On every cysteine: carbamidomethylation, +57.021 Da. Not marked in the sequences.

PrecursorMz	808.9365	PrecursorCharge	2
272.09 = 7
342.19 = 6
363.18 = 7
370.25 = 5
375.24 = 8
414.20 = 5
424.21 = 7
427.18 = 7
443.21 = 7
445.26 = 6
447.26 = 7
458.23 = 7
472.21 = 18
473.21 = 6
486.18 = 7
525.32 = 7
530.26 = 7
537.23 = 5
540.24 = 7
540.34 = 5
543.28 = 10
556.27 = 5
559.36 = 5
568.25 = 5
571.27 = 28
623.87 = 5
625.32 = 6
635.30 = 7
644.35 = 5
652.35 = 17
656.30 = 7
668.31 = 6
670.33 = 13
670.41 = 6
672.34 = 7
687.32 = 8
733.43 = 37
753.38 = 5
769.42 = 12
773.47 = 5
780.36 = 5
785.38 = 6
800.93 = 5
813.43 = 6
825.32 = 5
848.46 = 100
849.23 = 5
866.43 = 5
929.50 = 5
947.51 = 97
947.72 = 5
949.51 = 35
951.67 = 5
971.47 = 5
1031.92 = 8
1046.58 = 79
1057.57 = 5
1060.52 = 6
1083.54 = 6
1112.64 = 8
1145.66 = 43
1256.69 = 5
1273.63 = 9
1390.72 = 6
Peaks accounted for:
y3: 375.24
y5: 559.36
y7: 733.43
y8: 848.46
y9: 947.51
y10: 1046.58
y11: 1145.66
b4: 472.21
b5: 571.27
b6: 670.33
b7: 769.42
b9: 971.47
y9-H2O: 929.50
y12-H2O: 1256.69
b8-H2O: 866.43
a5: 543.28
Best candidate: INDEVVVDSSAIISR
Confidence in the match: very strong, 99%
Calculated mass: 1615.8417 Da
Mass error: +10.3 ppm
Backbone bonds with an ion: 8 of 14
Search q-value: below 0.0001
Neutral mass: 1615.858 Da
Residues the ladder does not order: I1-E4, A11-I12, I13-R15

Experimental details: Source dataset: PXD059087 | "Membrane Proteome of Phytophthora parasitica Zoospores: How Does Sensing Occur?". The origin of the sample is Phytophthora nicotianae. Recorded for this sample: material: zoospore flagella membrane fraction; time: zoospore stage; medium: V8 liquid medium, then 2% water agar for 7 days, zoospores released in water; extract: membrane-enriched (Mem-PER), SDS-PAGE gel band in-gel tryptic digest. The proteins had been digested by trypsin. Analysis was carried out on timsTOF Pro.